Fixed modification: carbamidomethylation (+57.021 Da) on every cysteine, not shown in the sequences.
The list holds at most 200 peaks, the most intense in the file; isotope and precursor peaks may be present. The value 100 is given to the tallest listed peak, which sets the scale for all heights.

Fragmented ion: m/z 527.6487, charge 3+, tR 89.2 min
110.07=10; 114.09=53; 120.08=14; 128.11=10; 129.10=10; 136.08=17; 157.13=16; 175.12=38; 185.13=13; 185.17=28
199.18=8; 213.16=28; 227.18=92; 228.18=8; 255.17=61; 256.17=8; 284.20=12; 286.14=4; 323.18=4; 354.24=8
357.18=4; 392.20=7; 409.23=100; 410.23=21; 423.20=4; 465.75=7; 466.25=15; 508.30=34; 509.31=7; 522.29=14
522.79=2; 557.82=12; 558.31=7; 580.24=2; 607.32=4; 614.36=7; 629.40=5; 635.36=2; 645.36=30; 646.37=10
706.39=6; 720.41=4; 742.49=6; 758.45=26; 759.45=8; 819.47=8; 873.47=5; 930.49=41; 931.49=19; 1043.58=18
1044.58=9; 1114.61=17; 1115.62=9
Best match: (ac)-VLVLALGDLHVPHR, 0.99
Mods: acetylation on the N-terminus
Elemental formula: C73H121N21O18
Theoretical neutral mass: 1579.9198 Da
Precursor mass error: +2.8 ppm
Explained intensity: 86%
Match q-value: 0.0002
Protein match: Vacuolar protein sorting-associated protein 29 (VPS29, Q9STT2)
Location: 2-15
Precursor neutral mass: 1579.924 Da
Stretches of unproven order: V1-L2, P12-H13
What each peak is: 110.07 is immonium H, 114.09 is a1, 157.13 is int(LA-CO), 175.12 is y1, 185.13 is int(LA), 185.17 is int(LV-CO), 213.16 is int(LV), 227.18 is a2, 228.18 is a2 isotope, 255.17 is b2, 256.17 is b2 isotope, 284.20 is int(VLA), 286.14 is int(LGD), 323.18 is y5++, 354.24 is b3, 357.18 is int(ALGD), 392.20 is y3-NH3, 409.23 is y3, 410.23 is y3 isotope, 423.20 is int(GDLH), 465.75 is y8++, 508.30 is y4, 509.31 is y4 isotope, 522.29 is y9++, 522.79 is y9++ isotope, 557.82 is y10++, 614.36 is y11++, 645.36 is y5, 758.45 is y6, 759.45 is y6 isotope, 873.47 is y7, 930.49 is y8, 931.49 is y8 isotope, 1043.58 is y9, 1044.58 is y9 isotope, 1114.61 is y10, 1115.62 is y10 isotope

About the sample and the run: Derived from Arabidopsis thaliana. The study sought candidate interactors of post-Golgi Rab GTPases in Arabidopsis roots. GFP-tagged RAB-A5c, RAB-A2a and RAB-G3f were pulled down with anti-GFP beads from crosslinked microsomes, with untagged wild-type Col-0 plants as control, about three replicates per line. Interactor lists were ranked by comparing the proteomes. Sample details: strain: Col-0; material: roots; treatment: naphthyl acetic acid; dose: 5 µM; time: 3 days after treatment (17 days growth); medium: 0.3x Murashige and Skoog, 1% sucrose, liquid; extract: anti-GFP co-immunoprecipitation of crosslinked microsomes. The protease used was trypsin. Spectra were acquired on Q Exactive.